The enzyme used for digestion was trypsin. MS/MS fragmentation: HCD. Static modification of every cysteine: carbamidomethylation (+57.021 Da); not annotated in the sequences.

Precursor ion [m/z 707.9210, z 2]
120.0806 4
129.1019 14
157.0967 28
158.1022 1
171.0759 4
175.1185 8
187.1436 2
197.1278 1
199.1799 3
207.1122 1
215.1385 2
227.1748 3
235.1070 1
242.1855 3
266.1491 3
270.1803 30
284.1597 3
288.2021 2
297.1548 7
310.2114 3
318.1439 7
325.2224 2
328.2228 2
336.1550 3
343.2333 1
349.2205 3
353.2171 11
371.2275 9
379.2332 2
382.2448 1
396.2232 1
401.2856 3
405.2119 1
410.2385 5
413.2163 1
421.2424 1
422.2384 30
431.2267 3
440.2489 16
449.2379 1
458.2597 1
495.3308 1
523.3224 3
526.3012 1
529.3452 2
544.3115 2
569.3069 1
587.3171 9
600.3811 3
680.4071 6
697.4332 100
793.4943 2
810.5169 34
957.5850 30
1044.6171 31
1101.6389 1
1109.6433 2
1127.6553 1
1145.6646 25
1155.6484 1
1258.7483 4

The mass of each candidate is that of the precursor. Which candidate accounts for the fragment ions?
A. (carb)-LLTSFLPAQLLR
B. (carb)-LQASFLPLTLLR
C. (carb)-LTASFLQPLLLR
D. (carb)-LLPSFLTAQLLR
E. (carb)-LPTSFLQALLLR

A - (carb)-LLTSFLPAQLLR. Matched b and y ions stand at 16 for A, 6 for B, 6 for C, 10 for D and 6 for E.

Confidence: secure
Peaks accounted for: 697.4332 is y6 | 810.5169 is y7 | 1044.6171 is y9 | 270.1803 is b2 | 957.5850 is y8 | 157.0967 is b1 | 1145.6646 is y10 | 440.2489 is b4-H2O | 129.1019 is a1 | 353.2171 is b3-H2O | 371.2275 is b3 | 587.3171 is b5-H2O | 175.1185 is y1 | 297.1548 is PAQ internal | 318.1439 is TSF-H2O internal | 680.4071 is y6-NH3 | 410.2385 is LPAQ internal | 120.0806 is immonium F | 1258.7483 is y11 | 227.1748 is LL internal | 349.2205 is y6++ | 199.1799 is LL-CO internal | 242.1855 is a2 | 336.1550 is TSF internal | 523.3224 is PAQLL internal | 600.3811 is y5 | 401.2856 is y3 | 288.2021 is y2 | 215.1385 is LT internal | 529.3452 is y4 | 793.4943 is y7-NH3 | 187.1436 is LT-CO internal | 197.1278 is LT-H2O internal | 235.1070 is SF internal | 449.2379 is LTSF internal | 343.2333 is a3 | 458.2597 is b4 | 158.1022 is b1 isotope | 207.1122 is SF-CO internal